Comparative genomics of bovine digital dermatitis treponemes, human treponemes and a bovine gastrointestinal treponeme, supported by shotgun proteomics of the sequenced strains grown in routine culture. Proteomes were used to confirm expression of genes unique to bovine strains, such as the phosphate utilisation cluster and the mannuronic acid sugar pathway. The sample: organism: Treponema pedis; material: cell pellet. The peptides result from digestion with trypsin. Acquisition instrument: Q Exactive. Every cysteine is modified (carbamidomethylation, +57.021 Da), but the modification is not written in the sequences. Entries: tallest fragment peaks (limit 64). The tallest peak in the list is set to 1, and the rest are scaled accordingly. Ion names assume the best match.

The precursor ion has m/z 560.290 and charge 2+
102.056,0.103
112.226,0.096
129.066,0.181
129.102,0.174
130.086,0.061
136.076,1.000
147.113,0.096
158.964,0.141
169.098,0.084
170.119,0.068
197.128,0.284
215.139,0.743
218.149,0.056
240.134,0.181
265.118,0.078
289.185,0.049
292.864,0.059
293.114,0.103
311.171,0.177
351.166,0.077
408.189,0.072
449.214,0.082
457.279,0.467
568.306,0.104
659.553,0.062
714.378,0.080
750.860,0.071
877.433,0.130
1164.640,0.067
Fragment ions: y1 (147.11), y2 (218.15), y3 (289.19), y5 (457.28), y7 (714.38), y8 (877.43), y1-H2O (129.10), y1-NH3 (130.09), y6-NH3 (568.31), a1 (102.06), a2 (215.14), internal PA (169.10), internal PAA (240.13), internal YE-CO (265.12), internal YE (293.11), internal PAAA (311.17), Imm-Y (136.08)
Plausible peptides:
- EIYEQPAAAK (prob. 99%)
Elemental formula: C50H78N12O17; Theoretical neutral mass: 1118.5608 Da; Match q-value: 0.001; Neutral mass: 1118.565 Da; Order taken from the database: E1-I2, E4-Q5, P6-A7